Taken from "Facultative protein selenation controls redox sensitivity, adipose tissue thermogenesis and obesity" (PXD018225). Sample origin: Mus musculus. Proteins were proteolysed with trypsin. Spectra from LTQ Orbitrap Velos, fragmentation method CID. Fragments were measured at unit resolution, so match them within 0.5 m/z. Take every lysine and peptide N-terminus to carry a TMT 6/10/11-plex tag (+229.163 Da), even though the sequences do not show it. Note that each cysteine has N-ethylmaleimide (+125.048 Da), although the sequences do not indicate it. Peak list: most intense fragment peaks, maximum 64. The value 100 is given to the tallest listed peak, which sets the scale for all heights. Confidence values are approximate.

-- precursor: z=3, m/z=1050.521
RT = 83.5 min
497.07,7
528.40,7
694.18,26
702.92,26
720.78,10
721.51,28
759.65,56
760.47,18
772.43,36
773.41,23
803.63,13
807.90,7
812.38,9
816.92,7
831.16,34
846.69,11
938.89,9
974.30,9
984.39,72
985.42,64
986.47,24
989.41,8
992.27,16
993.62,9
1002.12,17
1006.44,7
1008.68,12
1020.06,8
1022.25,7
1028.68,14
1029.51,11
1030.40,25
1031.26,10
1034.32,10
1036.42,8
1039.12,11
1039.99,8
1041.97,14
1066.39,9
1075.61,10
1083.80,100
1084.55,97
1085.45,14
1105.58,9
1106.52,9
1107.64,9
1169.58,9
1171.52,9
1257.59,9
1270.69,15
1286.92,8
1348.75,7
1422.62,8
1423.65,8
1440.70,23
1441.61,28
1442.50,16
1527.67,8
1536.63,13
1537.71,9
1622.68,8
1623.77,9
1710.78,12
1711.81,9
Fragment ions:
- 772.43: y4
- 984.39: y6 +PD
- 528.40: y7^2 +A
- 1169.58: y8 +N
- 1440.70: y11 +PSS
- 720.78: y11^2
- 1527.67: y12 +S
- 807.90: y13^2 +S
- 992.27: b7
- 1105.58: b8 +L
- 1422.62: b11 +DTT
- 1622.68: b13 +LS
- 812.38: b13^2
- 1083.80: b19^2
- 1710.78: y14-17
- 759.65: b12-18^2
- 1039.12: b18-18^2
- 773.41: y4 isotope
- 1623.77: b13 isotope
- 1711.81: y14-17 isotope
Best match: SSMSEQILDTTLSSPSSNAPDPCAK, probability 90%
Elemental formula: C126[13C]8H219N31[15N]2O49S2
Calculated monoisotopic mass: 3148.5310 Da
Share of listed intensity explained: 38%
Bonds covered: 10 of 24
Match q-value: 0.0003
Neutral mass: 3148.541 Da